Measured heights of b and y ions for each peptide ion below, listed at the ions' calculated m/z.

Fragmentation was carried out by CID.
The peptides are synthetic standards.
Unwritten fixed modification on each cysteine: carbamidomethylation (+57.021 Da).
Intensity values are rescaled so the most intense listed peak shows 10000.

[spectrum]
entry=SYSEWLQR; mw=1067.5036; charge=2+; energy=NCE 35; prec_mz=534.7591
mz           Rel. Int.    Ion
======================================
894.399      800          b7
818.416      10000        y6
766.341      900          b6
731.383      1600         y5
653.257      700          b5
602.341      2600         y4
491.243      400          y7(2+)
467.177      600          b4
416.262      1899         y3
409.711      900          y6(2+)
338.135      600          b3
303.178      2200         y2
251.103      2900         b2
175.119      800          y1

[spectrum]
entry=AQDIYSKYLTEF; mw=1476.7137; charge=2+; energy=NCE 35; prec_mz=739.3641
mz           Rel. Int.    Ion
======================================
1278.625     300          y10
1183.599     700          b10
1163.598     100          y9
1082.552     900          b9
1050.514     1000         y8
969.468      200          b8
887.451      600          y7
806.404      200          b7
800.419      200          y6
703.846      200          y11(2+)
678.309      200          b6
672.324      300          y5
656.825      1000         b11(2+)
639.816      200          y10(2+)
592.303      200          b10(2+)
591.277      300          b5
509.261      10000        y4
428.214      300          b4
400.713      200          y6(2+)
396.177      800          y3
315.130      300          b3

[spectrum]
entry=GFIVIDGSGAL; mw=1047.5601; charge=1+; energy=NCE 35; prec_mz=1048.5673
mz           Rel. Int.    Ion
======================================
917.473      10000        b10
846.436      1600         b9
844.477      200          y9
789.414      1700         b8
731.393      800          y8
702.382      400          b7
645.361      1100         b6
632.325      1300         y7
530.334      1000         b5
519.241      600          y6
417.250      800          b4
318.181      300          b3

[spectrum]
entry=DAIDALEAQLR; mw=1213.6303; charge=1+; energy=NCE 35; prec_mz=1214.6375
mz           Rel. Int.    Ion
======================================
1099.611     7900         y10
1040.526     200          b10
1028.573     200          y9
927.442      100          b9
915.489      300          y8
800.462      10000        y7
799.383      300          b8
729.425      200          y6
728.346      100          b7
599.304      200          b6
487.299      1801         y4
486.219      200          b5

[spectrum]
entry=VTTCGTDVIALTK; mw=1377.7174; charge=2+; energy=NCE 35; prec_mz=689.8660
mz           Rel. Int.    Ion
======================================
1232.619     107          b12
1178.609     1936         y11
1131.571     753          b11
1077.561     2151         y10
1018.487     430          b10
947.450      538          b9
917.530      4731         y9
860.509      1183         y8
834.366      323          b8
759.461      1290         y7
735.298      215          b7
644.434      753          y6
640.332      1398         y12(2+)
620.271      107          b6
589.808      10000        y11(2+)
545.366      1183         y5
539.284      968          y10(2+)
519.223      107          b5
462.202      323          b4
432.282      1936         y4
361.245      645          y3
248.160      860          y2

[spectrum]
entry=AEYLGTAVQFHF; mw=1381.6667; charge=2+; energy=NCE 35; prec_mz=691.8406
mz           Rel. Int.    Ion
======================================
1182.594     600          y10
1080.536     400          b10
1019.531     2100         y9
933.468      1000         b9
906.447      10000        y8
849.425      2300         y7
805.409      2400         b8
748.378      2700         y6
706.341      1000         b7
677.341      3000         y5
656.322      200          y11(2+)
635.304      1200         b6
609.301      1200         b11(2+)
591.801      4800         y10(2+)
578.272      3899         y4
534.256      800          b5
510.269      100          y9(2+)
477.234      1801         b4
450.214      1500         y3
364.150      3101         b3
303.145      600          y2
201.087      200          b2

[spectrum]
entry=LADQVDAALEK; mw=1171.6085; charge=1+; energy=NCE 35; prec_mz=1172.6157
mz           Rel. Int.    Ion
======================================
1059.532     700          y10
1026.510     5601         b10
988.495      4600         y9
897.468      5898         b9
873.468      9199         y8
784.384      10000        b8
745.409      1899         y7
713.346      2900         b7
646.341      5098         y6
642.309      1100         b6
531.314      9902         y5
527.282      500          b5
460.277      3201         y4
428.214      500          b4
389.239      500          y3

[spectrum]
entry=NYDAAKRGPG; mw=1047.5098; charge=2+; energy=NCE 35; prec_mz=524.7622
mz           Rel. Int.    Ion
======================================
934.474      200          y9
876.432      1100         b8
819.411      1600         b7
771.411      3501         y8
663.310      400          b6
656.384      6099         y7
585.347      6201         y6
535.215      900          b5
514.310      5801         y5
487.246      2200         b9(2+)
467.741      7300         y9(2+)
464.178      1700         b4
438.720      700          b8(2+)
410.209      900          b7(2+)
393.140      2400         b3
386.215      10000        y4
332.158      200          b6(2+)
328.696      5601         y7(2+)
293.177      500          y6(2+)
278.114      1000         b2
257.658      400          y5(2+)
230.114      900          y3
173.092      500          y2

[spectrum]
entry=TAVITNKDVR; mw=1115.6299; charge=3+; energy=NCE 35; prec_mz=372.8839
mz           Rel. Int.    Ion
======================================
508.298      1100         y9(2+)
472.780      10000        y8(2+)
471.766      100          b9(2+)
423.246      1700         y7(2+)
422.232      600          b8(2+)
389.214      200          y3
366.704      2300         y6(2+)
364.719      400          b7(2+)
316.180      300          y5(2+)
274.187      2300         y2
272.160      400          b3
175.119      200          y1
173.092      2100         b2

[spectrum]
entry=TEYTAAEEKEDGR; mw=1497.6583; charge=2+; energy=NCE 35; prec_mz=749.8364
mz           Rel. Int.    Ion
======================================
1324.554     3601         b12
1268.575     6001         y11
1267.532     8701         b11
1152.505     1200         b10
1105.512     3501         y10
1004.464     6499         y9
933.427      8999         y8
895.368      2600         b8
862.390      5400         y7
766.325      400          b7
733.348      5498         y6
699.313      3301         y12(2+)
662.781      800          b12(2+)
637.283      1600         b6
634.791      10000        y11(2+)
604.305      3501         y5
576.756      1000         b10(2+)
566.246      300          b5
553.260      3101         y10(2+)
502.736      2100         y9(2+)
495.209      600          b4
476.210      1400         y4
467.217      700          y8(2+)
394.161      500          b3
367.177      400          y6(2+)
347.167      1100         y3
232.140      3101         y2
231.098      900          b2

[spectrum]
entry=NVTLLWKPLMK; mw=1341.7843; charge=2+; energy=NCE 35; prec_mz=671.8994
mz           Rel. Int.    Ion
======================================
1196.686     1100         b10
1129.680     4500         y9
1065.646     600          b9
1028.633     2700         y8
915.548      6499         y7
855.509      400          b7
802.464      10000        y6
727.414      1801         b6
616.385      4299         y5
614.878      700          y10(2+)
598.847      900          b10(2+)
565.344      6099         y9(2+)
541.334      2100         b5
514.820      900          y8(2+)
488.290      6099         y4
458.278      1100         y7(2+)
428.250      1200         b4
401.736      100          y6(2+)
391.237      200          y3
315.166      800          b3
278.153      600          y2
214.119      1000         b2

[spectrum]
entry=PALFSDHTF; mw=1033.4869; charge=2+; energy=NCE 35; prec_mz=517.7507
mz           Rel. Int.    Ion
======================================
937.441      1200         y8
869.415      1300         b8
866.404      5400         y7
768.367      1500         b7
753.320      4900         y6
631.309      400          b6
606.252      3000         y5
435.211      10000        b8(2+)
429.250      1600         b4
404.193      900          y3
384.687      700          b7(2+)
377.164      100          y6(2+)
282.181      2900         b3
267.134      900          y2
169.097      3401         b2
166.086      1801         y1

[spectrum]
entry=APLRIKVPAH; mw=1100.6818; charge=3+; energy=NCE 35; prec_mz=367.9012
mz           Rel. Int.    Ion
======================================
778.530      870          b7
679.461      870          b6
551.330      1304         y5
515.830      9130         y9(2+)
473.813      6088         b9(2+)
467.303      10000        y8(2+)
438.282      2174         b4
423.235      3044         y4
410.761      870          y7(2+)
389.769      5218         b7(2+)
340.234      2609         b6(2+)
324.167      6088         y3
227.114      435          y2
212.121      870          y4(2+)
169.097      870          b2
156.077      5218         y1

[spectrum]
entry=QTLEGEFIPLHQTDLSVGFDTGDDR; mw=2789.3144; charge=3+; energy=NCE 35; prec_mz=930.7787
mz           Rel. Int.    Ion
======================================
1775.819     200          y16
1525.677     300          y14
1397.618     1100         y13
1331.635     100          y24(2+)
1308.609     500          b24(2+)
1296.570     700          y12
1281.111     3201         y23(2+)
1265.652     200          b11
1251.095     300          b23(2+)
1224.569     2600         y22(2+)
1193.582     200          b22(2+)
1181.543     1700         y11
1165.071     400          b21(2+)
1160.048     5898         y21(2+)
1131.537     900          y20(2+)
1128.594     100          b10
1114.547     700          b20(2+)
1068.459     4500         y10
1067.016     1300         y19(2+)
1057.034     300          b19(2+)
1015.509     200          b9
993.482      3101         y18(2+)
983.499      1000         b18(2+)
981.427      1899         y9
936.940      2200         y17(2+)
918.457      3899         b8
905.455      1000         b16(2+)
888.413      1300         y16(2+)
882.359      10000        y8
861.938      1000         b15(2+)
831.871      1200         y15(2+)
825.337      2600         y7
805.373      2000         b7
763.342      400          y14(2+)
747.883      300          b13(2+)
699.313      200          y13(2+)
697.359      300          b12(2+)
678.269      1801         y6
658.304      200          b6
633.330      300          b11(2+)
591.275      200          y11(2+)
563.242      2200         y5
534.733      100          y10(2+)
491.217      300          y9(2+)
472.240      400          b4
462.194      500          y4
343.198      200          b3
290.146      900          y2